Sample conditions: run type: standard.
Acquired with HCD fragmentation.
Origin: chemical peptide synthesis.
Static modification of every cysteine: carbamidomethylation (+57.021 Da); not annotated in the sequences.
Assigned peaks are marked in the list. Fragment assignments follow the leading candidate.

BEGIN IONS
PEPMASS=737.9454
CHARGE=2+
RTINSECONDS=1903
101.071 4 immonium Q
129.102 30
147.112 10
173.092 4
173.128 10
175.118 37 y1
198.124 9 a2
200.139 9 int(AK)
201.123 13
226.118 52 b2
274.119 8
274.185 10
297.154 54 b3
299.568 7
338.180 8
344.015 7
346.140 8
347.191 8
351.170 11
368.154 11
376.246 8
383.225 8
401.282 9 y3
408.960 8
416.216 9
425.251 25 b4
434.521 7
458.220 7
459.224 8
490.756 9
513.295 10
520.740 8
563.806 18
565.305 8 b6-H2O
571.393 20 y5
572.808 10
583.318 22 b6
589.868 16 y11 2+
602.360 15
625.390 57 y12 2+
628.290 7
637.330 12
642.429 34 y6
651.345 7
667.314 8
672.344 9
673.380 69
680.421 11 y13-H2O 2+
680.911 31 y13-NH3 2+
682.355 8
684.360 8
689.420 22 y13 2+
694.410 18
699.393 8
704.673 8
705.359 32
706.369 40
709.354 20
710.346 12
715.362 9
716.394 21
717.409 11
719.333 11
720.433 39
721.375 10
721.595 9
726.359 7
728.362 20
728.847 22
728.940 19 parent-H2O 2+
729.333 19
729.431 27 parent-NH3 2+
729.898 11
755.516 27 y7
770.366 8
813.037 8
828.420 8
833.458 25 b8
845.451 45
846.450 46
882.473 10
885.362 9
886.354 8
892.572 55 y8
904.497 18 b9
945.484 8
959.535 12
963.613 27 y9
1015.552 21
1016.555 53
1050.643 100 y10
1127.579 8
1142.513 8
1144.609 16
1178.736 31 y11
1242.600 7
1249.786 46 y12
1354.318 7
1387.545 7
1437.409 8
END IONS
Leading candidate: PQAKSAHLAGLLLR
Chance of being right: 99%
Alternative assignments: none found
Modified residues: none
Calculated monoisotopic mass: 1473.8780 Da
Bond coverage: 11 of 13
Order not fixed by the main ion series: G10-L11